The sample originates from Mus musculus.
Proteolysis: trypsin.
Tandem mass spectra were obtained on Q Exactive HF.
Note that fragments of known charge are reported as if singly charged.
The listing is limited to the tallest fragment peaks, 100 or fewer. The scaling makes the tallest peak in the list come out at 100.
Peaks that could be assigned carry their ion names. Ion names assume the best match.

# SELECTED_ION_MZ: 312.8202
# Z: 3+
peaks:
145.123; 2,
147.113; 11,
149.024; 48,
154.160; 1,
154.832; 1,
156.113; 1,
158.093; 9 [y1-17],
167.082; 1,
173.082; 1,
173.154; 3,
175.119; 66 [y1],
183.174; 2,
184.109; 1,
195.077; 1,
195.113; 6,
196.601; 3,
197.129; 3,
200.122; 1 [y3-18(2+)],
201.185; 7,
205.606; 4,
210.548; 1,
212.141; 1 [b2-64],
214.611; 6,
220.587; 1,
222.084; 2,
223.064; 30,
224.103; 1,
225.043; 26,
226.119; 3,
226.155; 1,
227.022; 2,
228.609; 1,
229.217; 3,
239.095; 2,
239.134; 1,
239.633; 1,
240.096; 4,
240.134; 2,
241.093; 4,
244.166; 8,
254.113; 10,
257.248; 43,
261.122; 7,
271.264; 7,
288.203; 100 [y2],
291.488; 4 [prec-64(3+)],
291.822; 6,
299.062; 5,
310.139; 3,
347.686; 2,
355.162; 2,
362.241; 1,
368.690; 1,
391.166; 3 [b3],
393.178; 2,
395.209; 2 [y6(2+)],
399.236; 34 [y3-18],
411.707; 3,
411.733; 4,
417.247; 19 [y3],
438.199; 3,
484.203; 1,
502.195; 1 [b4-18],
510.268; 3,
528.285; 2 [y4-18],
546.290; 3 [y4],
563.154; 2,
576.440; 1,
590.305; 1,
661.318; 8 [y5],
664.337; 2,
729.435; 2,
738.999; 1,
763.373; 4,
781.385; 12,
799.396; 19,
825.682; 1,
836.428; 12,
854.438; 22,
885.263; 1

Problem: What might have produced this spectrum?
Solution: M(ox)KDEELR
Conf.: 99%

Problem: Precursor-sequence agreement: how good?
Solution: Taking 312.8200 as the calculated m/z, the error equals +0.6 ppm.

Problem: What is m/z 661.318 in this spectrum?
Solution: You are looking at y5 at m/z 661.318, which corresponds to the last 5 residues (DEELR), charge 1+.

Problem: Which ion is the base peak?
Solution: m/z 288.203 is y2: the last 2 residues (LR), charge 1+.